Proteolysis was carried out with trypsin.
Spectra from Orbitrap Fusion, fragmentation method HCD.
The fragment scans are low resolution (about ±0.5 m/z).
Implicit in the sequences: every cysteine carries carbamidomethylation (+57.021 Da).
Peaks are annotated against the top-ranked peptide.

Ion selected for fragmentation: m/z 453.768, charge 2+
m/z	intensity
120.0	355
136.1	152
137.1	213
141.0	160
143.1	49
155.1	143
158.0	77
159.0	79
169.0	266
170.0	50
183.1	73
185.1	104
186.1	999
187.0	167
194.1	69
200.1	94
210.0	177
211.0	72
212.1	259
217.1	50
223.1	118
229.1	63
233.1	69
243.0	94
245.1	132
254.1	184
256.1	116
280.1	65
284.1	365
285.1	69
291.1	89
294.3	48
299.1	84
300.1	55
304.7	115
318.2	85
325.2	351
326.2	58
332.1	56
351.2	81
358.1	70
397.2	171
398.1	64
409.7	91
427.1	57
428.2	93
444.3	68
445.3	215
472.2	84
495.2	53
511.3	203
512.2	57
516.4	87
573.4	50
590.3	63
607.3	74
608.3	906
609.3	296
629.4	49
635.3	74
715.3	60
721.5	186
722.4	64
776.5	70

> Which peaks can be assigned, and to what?
mz,ion
155.1,y1 +K(+8.01)
212.1,y2 +G
325.2,y3 +L
511.3,y4 +W
256.1,y4²⁺
608.3,y5 +P
304.7,y5²⁺
721.5,y6 +L
186.1,b2 +AN
299.1,b3 +L
137.1,y1-H2O
194.1,y2-H2O
590.3,y5-H2O
169.0,b2-NH3
158.0,a2
159.0,immonium W
512.2,y4+i
609.3,y5+i
722.4,y6+i

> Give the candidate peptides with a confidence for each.
ANLPWLGK(+8.01)
Confidence in the match: high, 99%

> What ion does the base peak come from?
m/z: 186.1 | Ion: b2 | Description: the first 2 residues (AN), charge 1+